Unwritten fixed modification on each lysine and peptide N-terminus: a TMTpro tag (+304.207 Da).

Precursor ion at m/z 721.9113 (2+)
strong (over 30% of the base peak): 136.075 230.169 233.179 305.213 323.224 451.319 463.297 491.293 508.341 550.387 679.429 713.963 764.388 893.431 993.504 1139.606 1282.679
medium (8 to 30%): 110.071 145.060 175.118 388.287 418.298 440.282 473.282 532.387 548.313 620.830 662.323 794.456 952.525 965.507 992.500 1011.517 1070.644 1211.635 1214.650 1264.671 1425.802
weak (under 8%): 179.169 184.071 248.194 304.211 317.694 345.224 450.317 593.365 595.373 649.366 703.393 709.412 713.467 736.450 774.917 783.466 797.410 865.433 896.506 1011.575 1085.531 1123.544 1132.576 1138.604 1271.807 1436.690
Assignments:
* 451.319 = y1+ +K
* 550.387 = y2+ +V
* 679.429 = y3+ +E
* 794.456 = y4+ +D
* 952.525 = y6+ +GT
* 491.293 = b1+ +W
* 548.313 = b2+ +G
* 649.366 = b3+ +T
* 764.388 = b4+ +D
* 893.431 = b5+ +E
* 992.500 = b6+ +V
* 463.297 = a1+
* 865.433 = a5+
* 305.213 = intact tag
Likeliest peptide: WGTDEVK (confidence 99%)
Modifications: only the fixed ones
Molecular formula: C53[13C]14H105N11[15N]4O19
Calculated monoisotopic mass: 1441.8062 Da
Precursor error: +1.3 ppm
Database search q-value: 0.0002
Observed mass: 1441.808 Da
Order not fixed by the main ion series: none

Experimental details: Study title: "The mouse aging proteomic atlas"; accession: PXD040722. Taxon: Mus musculus. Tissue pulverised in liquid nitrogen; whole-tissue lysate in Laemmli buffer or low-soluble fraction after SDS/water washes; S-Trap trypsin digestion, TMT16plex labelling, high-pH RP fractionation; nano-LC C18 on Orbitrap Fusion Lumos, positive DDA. Recorded for this sample: strain: C57BL/6J; genotype: wild type; mixed in run: ages 6, 15, 24 and 30 months. Enzymatic digestion was performed using trypsin. Recorded on Orbitrap Fusion Lumos.